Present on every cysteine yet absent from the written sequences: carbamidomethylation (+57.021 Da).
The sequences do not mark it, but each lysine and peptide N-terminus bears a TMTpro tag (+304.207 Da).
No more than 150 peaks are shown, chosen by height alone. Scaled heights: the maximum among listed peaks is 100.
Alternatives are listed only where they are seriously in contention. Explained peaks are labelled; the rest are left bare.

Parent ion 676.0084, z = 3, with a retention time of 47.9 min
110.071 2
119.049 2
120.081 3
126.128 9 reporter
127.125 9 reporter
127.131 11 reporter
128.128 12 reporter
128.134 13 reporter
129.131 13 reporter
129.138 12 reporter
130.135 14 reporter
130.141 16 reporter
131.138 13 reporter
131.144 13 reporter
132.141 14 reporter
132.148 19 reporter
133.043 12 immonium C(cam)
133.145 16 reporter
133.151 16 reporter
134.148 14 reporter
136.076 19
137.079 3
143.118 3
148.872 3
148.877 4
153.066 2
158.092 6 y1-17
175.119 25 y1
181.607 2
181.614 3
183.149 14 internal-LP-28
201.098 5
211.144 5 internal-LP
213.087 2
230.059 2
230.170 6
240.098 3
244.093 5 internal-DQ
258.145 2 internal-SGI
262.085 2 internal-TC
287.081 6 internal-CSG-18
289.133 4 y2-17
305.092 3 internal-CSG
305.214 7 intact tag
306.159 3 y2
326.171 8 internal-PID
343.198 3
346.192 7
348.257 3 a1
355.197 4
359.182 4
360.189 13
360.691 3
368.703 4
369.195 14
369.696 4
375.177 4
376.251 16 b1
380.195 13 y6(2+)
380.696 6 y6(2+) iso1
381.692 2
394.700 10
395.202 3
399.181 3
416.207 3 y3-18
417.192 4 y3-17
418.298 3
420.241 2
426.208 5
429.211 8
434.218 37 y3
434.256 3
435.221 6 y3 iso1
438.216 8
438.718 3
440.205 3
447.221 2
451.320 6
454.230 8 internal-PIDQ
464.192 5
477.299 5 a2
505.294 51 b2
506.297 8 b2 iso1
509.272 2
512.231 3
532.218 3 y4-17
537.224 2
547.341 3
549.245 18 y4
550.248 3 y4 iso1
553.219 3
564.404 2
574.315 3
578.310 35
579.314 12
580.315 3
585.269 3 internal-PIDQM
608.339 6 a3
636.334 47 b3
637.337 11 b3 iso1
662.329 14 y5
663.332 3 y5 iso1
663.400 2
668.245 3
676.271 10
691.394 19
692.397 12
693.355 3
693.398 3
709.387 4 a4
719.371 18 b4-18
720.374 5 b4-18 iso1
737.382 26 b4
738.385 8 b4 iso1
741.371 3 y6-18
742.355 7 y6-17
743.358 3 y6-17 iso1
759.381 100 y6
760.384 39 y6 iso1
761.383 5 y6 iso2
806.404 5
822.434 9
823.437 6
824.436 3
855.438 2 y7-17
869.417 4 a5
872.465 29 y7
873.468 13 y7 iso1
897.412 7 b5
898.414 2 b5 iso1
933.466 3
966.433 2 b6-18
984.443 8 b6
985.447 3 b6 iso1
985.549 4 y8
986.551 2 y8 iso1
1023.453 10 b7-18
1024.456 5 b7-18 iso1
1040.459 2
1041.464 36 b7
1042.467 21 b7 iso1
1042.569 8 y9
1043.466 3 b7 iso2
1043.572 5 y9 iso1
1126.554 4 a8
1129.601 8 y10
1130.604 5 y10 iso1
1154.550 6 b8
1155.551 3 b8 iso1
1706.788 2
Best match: AEMTCSGILPIDQMR
How sure: confident, 99%
Other contenders: none in contention
Modified residues: only the fixed ones; Molecular formula: C78[13C]7H145N21[15N]2O27S3; Theoretical neutral mass: 2025.0018 Da; Error: +0.8 ppm; Share of listed intensity explained: 74%; Bond coverage: 14 of 14; Protein match: Large subunit GTPase 1 homolog (LSG1, Q9H089); Location: 451-465; Neutral mass: 2025.003 Da; Order taken from the database: none

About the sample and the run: The sample under study is from Homo sapiens. Conditions of this sample: material: Merkel cell carcinoma cells. Protease for the digest: trypsin. The instrument in this experiment was Orbitrap Eclipse; ions were fragmented by HCD.